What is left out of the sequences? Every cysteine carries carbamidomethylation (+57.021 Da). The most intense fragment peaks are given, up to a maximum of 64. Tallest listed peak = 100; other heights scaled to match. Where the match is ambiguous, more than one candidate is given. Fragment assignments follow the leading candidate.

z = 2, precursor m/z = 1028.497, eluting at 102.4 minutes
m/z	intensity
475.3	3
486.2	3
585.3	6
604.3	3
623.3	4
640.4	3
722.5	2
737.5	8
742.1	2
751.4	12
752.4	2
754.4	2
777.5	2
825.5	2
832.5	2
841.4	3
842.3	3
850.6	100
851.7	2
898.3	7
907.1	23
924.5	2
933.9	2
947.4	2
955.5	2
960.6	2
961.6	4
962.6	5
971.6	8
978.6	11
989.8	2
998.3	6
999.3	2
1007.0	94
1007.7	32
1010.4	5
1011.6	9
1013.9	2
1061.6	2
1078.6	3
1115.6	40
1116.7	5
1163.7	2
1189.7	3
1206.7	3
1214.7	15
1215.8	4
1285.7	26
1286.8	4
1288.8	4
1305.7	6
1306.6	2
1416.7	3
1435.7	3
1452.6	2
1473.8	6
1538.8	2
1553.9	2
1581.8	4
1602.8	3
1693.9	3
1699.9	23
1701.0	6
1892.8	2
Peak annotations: 475.3 -> y4, 604.3 -> y5 +E, 751.4 -> y6 +F, 850.6 -> y7 +V, 978.6 -> y8 +Q, 1115.6 -> y9 +H, 1214.7 -> y10 +V, 1285.7 -> y11 +A, 1416.7 -> y12 +M, 1473.8 -> y13 +G, 737.5 -> y13^2+, 1602.8 -> y14 +E, 1699.9 -> y15 +P, 907.1 -> y16^2+ +L, 971.6 -> y17^2+ +E, 640.4 -> b6, 842.3 -> b8 +MA, 1078.6 -> b10 +VH, 1206.7 -> b11 +Q, 1305.7 -> b12 +V, 1581.8 -> b14 +FE, 832.5 -> y7-H2O, 960.6 -> y8-H2O, 961.6 -> y8-NH3, 623.3 -> b6-NH3, 754.4 -> b7-NH3, 825.5 -> b8-NH3, 1061.6 -> b10-NH3, 1189.7 -> b11-NH3, 1288.8 -> b12-NH3, 1435.7 -> b13-NH3, 1693.9 -> b15-NH3, 1553.9 -> a14, 752.4 -> y6 iso1, 851.7 -> y7 iso1, 1116.7 -> y9 iso1, 1215.8 -> y10 iso1, 1286.8 -> y11 iso1, 1306.6 -> b12 iso1, 1701.0 -> y15 iso1
Putative peptide: [+43.0058]-AELPEGMAVHQVFEEQAK (prob. 55%)
Observed mass: 2054.979 Da

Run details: Species sampled: Bacillus subtilis subsp. subtilis str. 168. The sample: strain: 168 trp+; material: cells; extract: Lys-C digest; method: LTQ Orbitrap Elite, CID. The data were collected using CID fragmentation. Fragment m/z values are accurate only to about 0.5.